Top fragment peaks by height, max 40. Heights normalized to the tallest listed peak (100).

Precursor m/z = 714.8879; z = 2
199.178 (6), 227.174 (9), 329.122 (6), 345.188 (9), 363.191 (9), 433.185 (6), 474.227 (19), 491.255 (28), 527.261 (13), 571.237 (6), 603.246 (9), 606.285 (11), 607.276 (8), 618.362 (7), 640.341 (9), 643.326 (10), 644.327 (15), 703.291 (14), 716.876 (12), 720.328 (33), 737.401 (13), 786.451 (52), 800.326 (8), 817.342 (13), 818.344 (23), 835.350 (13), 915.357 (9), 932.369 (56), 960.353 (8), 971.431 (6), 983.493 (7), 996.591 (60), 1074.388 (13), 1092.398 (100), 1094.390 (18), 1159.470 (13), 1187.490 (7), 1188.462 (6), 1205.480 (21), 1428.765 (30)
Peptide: SC[Carbamidomethyl]GKPIPAC[Carbamidomethyl]VVLK (75%) / anything else (25%)
Neutral mass: 1427.761 Da
Ion assignments:
433.185	b4
618.362	y5
643.326	b6
786.451	y7
971.431	b9
996.591	y9
1428.765	precursor

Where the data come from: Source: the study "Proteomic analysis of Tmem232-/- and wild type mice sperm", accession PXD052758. The sample analysed here came from Mus musculus. The sample: material: sperm from caudal epididymis; time: 8 weeks old; multiplexed genotypes: Tmem232 knockout and wild type. Enzymatic digestion was performed using trypsin. Note that the instrument was timsTOF Pro. Multiply charged fragments may be listed at their singly charged m/z, since the data were charge-deconvoluted.